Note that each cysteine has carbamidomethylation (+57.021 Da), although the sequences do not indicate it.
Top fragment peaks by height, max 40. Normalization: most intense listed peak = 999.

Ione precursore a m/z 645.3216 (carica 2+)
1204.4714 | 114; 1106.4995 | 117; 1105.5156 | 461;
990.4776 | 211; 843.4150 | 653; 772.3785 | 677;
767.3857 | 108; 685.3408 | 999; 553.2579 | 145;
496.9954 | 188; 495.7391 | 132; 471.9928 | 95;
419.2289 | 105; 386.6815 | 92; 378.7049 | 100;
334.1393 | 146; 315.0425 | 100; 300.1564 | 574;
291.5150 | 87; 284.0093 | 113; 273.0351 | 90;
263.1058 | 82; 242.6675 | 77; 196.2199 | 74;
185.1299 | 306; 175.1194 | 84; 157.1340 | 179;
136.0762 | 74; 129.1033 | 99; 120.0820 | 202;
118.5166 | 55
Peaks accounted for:
y1 +R	175.1194
y5	685.3408
y6 +S	772.3785
y7 +A	843.4150
y8 +F	990.4776
y8 2+	495.7391
y9 +D	1105.5156
y9 2+	553.2579
b2 +LA	185.1299
b3 +D	300.1564
a2	157.1340
internal DF	263.1058
internal ADF	334.1393
imm(F)	120.0820
Best candidate: LADFASPFHER [99%]
Mods: none | Error: +6.7 ppm | Matched intensity: 74% | Source protein: Regulator of cell cycle RGCC (RGCC, Q9H4X1) | Location: 39-49 | Measured neutral mass: 1288.629 Da | Stretches of unproven order: L1-A2, P7-E10

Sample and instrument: Sample species: Homo sapiens. The fragmentation method was HCD.